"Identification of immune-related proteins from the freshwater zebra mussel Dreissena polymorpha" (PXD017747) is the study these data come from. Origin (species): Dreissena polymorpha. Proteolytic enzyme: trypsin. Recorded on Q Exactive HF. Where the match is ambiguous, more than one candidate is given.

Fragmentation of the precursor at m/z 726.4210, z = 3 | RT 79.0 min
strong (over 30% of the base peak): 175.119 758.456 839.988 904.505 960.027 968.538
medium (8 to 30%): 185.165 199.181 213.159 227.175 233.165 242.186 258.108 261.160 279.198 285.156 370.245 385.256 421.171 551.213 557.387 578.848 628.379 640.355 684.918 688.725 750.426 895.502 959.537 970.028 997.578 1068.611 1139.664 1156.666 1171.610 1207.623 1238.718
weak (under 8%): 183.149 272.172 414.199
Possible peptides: {"LKQEYFLVAATLQDIIRR": "99%"}
Mods: none
Explained intensity: 83%
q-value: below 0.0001
Observed mass: 2176.241 Da
Residues the ladder does not order: A9-D14, I15-R17
Ions assigned: {"y1": 175.12, "int LV-CO": 185.17, "int II-CO": 199.18, "int LV": 213.16, "int II": 227.18, "int FL-CO": 233.17, "b2": 242.19, "int QE": 258.11, "int FL": 261.16, "y4++": 279.20, "b3": 370.25, "int QEY": 421.17, "y4": 557.39, "y10++": 578.85, "y11++": 628.38, "y12++": 684.92, "y17+++": 688.73, "y13++": 758.46, "y14++": 839.99, "y15-H2O++": 895.50, "y15++": 904.51, "y16-H2O++": 959.54, "y16-NH3++": 960.03, "y16++": 968.54, "y8-NH3": 997.58, "y9-NH3": 1068.61, "y10-NH3": 1139.66, "y11-NH3": 1238.72}